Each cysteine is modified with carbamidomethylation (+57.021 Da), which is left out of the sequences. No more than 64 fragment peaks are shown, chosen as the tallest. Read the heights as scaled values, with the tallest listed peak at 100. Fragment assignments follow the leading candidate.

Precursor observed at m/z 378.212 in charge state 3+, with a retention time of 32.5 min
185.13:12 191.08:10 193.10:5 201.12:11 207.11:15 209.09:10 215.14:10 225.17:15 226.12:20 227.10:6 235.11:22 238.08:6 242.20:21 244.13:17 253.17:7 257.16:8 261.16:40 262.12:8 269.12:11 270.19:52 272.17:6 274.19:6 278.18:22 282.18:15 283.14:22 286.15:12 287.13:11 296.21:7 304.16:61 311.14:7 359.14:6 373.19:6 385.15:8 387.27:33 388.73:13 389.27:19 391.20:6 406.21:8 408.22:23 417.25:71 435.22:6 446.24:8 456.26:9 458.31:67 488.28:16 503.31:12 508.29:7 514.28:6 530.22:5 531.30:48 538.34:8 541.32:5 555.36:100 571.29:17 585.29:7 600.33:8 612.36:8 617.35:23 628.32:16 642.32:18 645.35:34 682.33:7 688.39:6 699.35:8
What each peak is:
m/z 304.16: y2
m/z 417.25: y3
m/z 488.28: y4
m/z 270.19: b2
m/z 531.30: b4
m/z 645.35: b5
m/z 286.15: y2-H2O
m/z 287.13: y2-NH3
m/z 585.29: y5-NH3
m/z 253.17: b2-NH3
m/z 514.28: b4-NH3
m/z 628.32: b5-NH3
m/z 699.35: b6-NH3
m/z 242.20: a2
m/z 389.27: a3
m/z 503.31: a4
m/z 617.35: a5
ID: RLFNNALER (99%)
Mods: none; Chemical formula: C49H81N17O14; Calculated mass: 1131.6149 Da; Matched intensity: 38%; Organism: Leishmania mexicana; Residues whose order the peaks leave open: R1-L2, F3-N4, E8-R9

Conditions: The sample derives from Leishmania mexicana MHOM/GT/2001/U1103. Promastigotes extracted with 1% octylglucoside, then 1M NaCl; flagellar skeletons purified by sucrose gradient centrifugation; FASP tryptic digestion; LC-MS/MS on Q Exactive; label-free quantitation (SINQ). Enzymatic digestion was performed using trypsin. Note that the data were acquired on Q Exactive with HCD fragmentation.